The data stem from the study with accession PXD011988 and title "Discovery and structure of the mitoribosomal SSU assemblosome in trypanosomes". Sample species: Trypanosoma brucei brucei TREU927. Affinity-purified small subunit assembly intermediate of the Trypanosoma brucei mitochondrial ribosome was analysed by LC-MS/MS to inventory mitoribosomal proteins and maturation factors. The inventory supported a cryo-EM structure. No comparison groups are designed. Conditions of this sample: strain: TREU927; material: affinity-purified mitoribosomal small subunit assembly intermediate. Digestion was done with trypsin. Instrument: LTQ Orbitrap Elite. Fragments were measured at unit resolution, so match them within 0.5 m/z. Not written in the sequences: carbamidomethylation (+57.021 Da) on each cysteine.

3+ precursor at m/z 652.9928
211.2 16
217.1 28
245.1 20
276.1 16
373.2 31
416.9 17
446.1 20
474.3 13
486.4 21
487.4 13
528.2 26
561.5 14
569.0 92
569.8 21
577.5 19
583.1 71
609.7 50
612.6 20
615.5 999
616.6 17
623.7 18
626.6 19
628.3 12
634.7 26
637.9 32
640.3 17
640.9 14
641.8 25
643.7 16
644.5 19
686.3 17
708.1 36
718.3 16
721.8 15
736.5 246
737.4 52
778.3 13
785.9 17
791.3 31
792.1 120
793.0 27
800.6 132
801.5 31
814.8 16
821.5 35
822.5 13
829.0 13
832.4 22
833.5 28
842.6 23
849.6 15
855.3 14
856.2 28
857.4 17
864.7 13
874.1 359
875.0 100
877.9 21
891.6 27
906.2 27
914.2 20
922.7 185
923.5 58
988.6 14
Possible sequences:
1. IPFQGYDMDRFLAQQK (confidence 99%)
PTMs: none | Calculated monoisotopic mass: 1955.9564 Da | Matched intensity: 61% | Protein match: Uncharacterized protein (30M24.380, Q586P5) | Protein's organism: Trypanosoma brucei | Observed mass: 1955.957 Da
Labelled peaks: 569.0 -> y9^2; 708.1 -> y11^2; 736.5 -> y12^2; 800.6 -> y13^2; 874.1 -> y14^2; 922.7 -> y15^2; 615.5 -> y15^3; 486.4 -> b4; 821.5 -> b7; 612.6 -> b10^2; 906.2 -> b15^2; 822.5 -> b7 M+1